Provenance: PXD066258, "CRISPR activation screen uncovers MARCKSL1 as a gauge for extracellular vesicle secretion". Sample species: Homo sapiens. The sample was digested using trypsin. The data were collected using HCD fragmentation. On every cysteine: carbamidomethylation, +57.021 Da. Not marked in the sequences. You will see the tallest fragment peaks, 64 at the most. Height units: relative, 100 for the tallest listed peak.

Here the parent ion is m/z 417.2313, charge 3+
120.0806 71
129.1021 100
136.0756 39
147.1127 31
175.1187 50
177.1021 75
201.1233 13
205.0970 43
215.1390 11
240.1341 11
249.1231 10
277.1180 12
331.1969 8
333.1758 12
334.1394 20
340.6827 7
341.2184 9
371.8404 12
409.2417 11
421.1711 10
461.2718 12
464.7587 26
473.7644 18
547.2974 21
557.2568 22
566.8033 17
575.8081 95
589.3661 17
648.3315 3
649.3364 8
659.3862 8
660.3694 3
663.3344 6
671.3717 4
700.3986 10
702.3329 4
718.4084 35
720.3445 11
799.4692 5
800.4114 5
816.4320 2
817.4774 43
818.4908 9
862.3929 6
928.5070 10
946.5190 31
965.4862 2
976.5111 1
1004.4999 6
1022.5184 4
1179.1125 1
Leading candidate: VGFEVEKKGEK
P(correct): 99%
Modifications: none
Calculated mass: 1248.6714 Da
Explained intensity: 73%
Bond coverage: 9 of 10
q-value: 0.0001
Protein match: Ataxin-10 (ATXN10, Q9UBB4)
Location: 453-463
Precursor neutral mass: 1248.672 Da
Fragment matches: 120.0806 [immonium F] | 129.1021 [a2] | 147.1127 [y1] | 177.1021 [GF-CO internal] | 205.0970 [GF internal] | 249.1231 [FE-CO internal] | 277.1180 [FE internal] | 333.1758 [y3] | 334.1394 [GFE internal] | 409.2417 [y7²⁺] | 461.2718 [y4] | 464.7587 [y8-H2O²⁺] | 473.7644 [y8²⁺] | 547.2974 [y9²⁺] | 566.8033 [y10-H2O²⁺] | 575.8081 [y10²⁺] | 589.3661 [y5] | 700.3986 [y6-H2O] | 718.4084 [y6] | 799.4692 [y7-H2O] | 817.4774 [y7] | 928.5070 [y8-H2O] | 946.5190 [y8]